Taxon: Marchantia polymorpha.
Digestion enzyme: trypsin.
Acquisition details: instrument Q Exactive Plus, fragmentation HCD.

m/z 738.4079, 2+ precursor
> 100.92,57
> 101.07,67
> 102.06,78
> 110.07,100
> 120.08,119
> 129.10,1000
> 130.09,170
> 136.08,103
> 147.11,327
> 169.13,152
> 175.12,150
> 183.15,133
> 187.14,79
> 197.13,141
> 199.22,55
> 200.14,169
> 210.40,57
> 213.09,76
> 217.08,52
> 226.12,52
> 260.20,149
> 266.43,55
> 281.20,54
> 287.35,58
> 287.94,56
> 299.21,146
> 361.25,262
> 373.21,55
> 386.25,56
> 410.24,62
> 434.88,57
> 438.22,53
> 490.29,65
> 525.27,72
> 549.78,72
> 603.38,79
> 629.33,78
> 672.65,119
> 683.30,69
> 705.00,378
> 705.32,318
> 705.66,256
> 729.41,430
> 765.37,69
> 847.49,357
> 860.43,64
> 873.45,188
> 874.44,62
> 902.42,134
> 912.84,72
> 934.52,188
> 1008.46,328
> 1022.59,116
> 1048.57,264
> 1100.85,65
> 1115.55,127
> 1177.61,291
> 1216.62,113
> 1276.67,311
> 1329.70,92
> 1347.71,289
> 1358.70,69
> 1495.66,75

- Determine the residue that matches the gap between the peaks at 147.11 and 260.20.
  Delta = 113.09; match: leucine or isoleucine (L/I) (residue mass 113.08).

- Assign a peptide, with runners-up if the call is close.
  KAVENSPFLETLK
Match probability: 0.99
Next best: n/a

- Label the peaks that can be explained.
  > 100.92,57 [unknown]
> 101.07,67 [unknown]
> 102.06,78 [imm E]
> 110.07,100 [unknown]
> 120.08,119 [imm F]
> 129.10,1000 [y1-H2O]
> 130.09,170 [y1-NH3]
> 136.08,103 [unknown]
> 147.11,327 [y1]
> 169.13,152 [unknown]
> 175.12,150 [unknown]
> 183.15,133 [unknown]
> 187.14,79 [unknown]
> 197.13,141 [unknown]
> 199.22,55 [unknown]
> 200.14,169 [b2]
> 210.40,57 [unknown]
> 213.09,76 [unknown]
> 217.08,52 [unknown]
> 226.12,52 [unknown]
> 260.20,149 [y2]
> 266.43,55 [unknown]
> 281.20,54 [b3-H2O]
> 287.35,58 [unknown]
> 287.94,56 [unknown]
> 299.21,146 [b3]
> 361.25,262 [y3]
> 373.21,55 [unknown]
> 386.25,56 [unknown]
> 410.24,62 [b4-H2O]
> 434.88,57 [unknown]
> 438.22,53 [unknown]
> 490.29,65 [y4]
> 525.27,72 [b5-NH3]
> 549.78,72 [b10-NH3++]
> 603.38,79 [y5]
> 629.33,78 [b6]
> 672.65,119 [unknown]
> 683.30,69 [unknown]
> 705.00,378 [unknown]
> 705.32,318 [unknown]
> 705.66,256 [unknown]
> 729.41,430 [precursor-H2O++]
> 765.37,69 [unknown]
> 847.49,357 [y7]
> 860.43,64 [unknown]
> 873.45,188 [b8]
> 874.44,62 [unknown]
> 902.42,134 [unknown]
> 912.84,72 [unknown]
> 934.52,188 [y8]
> 1008.46,328 [unknown]
> 1022.59,116 [unknown]
> 1048.57,264 [y9]
> 1100.85,65 [unknown]
> 1115.55,127 [unknown]
> 1177.61,291 [y10]
> 1216.62,113 [b11]
> 1276.67,311 [y11]
> 1329.70,92 [b12]
> 1347.71,289 [y12]
> 1358.70,69 [unknown]
> 1495.66,75 [unknown]

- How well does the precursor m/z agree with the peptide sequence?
  The calculated m/z is 738.4088, so the error is -1.3 ppm.

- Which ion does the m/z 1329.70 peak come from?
  m/z 1329.70 is due to b12, that is, the first 12 residues (KAVENSPFLETL), charge 1+.

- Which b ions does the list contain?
  b2, b3, b6, b8, b11 and b12.

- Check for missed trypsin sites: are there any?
  1 in total, after K1.